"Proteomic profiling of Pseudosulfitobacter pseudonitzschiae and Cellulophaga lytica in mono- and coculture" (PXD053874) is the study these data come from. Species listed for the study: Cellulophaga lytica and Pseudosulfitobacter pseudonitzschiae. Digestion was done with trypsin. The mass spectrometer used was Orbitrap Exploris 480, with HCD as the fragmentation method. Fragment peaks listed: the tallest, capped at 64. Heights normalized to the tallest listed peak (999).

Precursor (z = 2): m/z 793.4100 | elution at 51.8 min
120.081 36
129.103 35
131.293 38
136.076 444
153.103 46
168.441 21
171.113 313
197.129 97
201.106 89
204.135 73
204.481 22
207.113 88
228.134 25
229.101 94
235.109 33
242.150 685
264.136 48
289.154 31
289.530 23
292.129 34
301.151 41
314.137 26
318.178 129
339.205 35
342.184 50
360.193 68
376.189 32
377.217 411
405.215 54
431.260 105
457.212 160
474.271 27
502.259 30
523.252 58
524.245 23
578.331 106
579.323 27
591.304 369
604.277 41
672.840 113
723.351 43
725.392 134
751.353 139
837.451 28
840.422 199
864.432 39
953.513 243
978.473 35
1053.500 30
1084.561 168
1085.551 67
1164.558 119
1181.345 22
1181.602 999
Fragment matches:
120.081: F immonium
129.103: y1-H2O
136.076: Y immonium
153.103: b2-H2O
171.113: b2
201.106: internal PM-CO
204.135: y2
207.113: internal AY-CO
228.134: internal IN
229.101: internal PM
235.109: internal AY
242.150: b3
292.129: internal GAY
301.151: y3-NH3
318.178: y3
342.184: internal PML
376.189: internal LDF
377.217: a4
405.215: b4
431.260: y4
457.212: internal PMLD
474.271: a5
502.259: b5
523.252: internal LDFF
578.331: y5
591.304: y10²⁺
604.277: internal PMLDF
672.840: y11²⁺
725.392: y6
751.353: internal PMLDFF
840.422: y7
953.513: y8
1084.561: y9
1164.558: y10-NH3
1181.602: y10
Possible peptides:
1. LGAYPMLDFFINGK (confidence 99%)
Mods: none
Molecular formula: C76H112N16O19S
Theoretical neutral mass: 1584.8010 Da
Precursor error: +2.8 ppm